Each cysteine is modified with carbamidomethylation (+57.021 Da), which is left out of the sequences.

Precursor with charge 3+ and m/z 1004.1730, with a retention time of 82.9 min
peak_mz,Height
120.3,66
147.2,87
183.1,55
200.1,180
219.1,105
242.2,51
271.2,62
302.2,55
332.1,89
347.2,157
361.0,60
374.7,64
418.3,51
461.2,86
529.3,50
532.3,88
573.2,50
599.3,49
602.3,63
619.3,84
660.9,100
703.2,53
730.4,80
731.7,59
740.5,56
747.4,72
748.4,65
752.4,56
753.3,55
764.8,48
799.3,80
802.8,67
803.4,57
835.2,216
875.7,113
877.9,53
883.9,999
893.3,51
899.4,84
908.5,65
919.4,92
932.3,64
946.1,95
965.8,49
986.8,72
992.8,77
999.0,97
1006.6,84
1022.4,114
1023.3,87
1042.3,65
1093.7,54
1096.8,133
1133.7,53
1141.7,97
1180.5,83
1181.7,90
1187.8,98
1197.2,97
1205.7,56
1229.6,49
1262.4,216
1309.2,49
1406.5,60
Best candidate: AQFAAIQAQAKEFGGLAQSAFQQSAENAK
Confidence: confident, 99%
Elemental formula: C132H204N38O43 | Precursor mass error: +0.9 ppm | Bonds covered: 14 of 28 | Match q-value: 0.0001
Marked peaks: 147.2 is y1; 332.1 is y3; 461.2 is y4; 532.3 is y5; 619.3 is y6; 747.4 is y7; 1022.4 is y9; 1093.7 is y10; 1180.5 is y11; 1406.5 is y27^2; 200.1 is b2; 347.2 is b3; 418.3 is b4; 602.3 is b6; 730.4 is b7; 1096.8 is y21-H2O^2; 183.1 is b2-NH3; 1187.8 is b23-H2O^2; 1229.6 is a12; 1023.3 is y9 isotope

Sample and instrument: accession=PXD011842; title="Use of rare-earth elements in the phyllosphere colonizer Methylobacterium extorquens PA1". The sample originates from Methylorubrum extorquens PA1. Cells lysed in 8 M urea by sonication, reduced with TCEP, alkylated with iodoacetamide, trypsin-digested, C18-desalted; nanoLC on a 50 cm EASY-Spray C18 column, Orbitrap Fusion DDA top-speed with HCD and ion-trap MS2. Conditions of this sample: strain: PA1; material: bacterial cells; setting: in planta (Arabidopsis thaliana phyllosphere). The digesting enzyme was trypsin. The spectra come from Orbitrap Fusion, and fragmentation was by HCD. The fragment scans are low resolution (about ±0.5 m/z).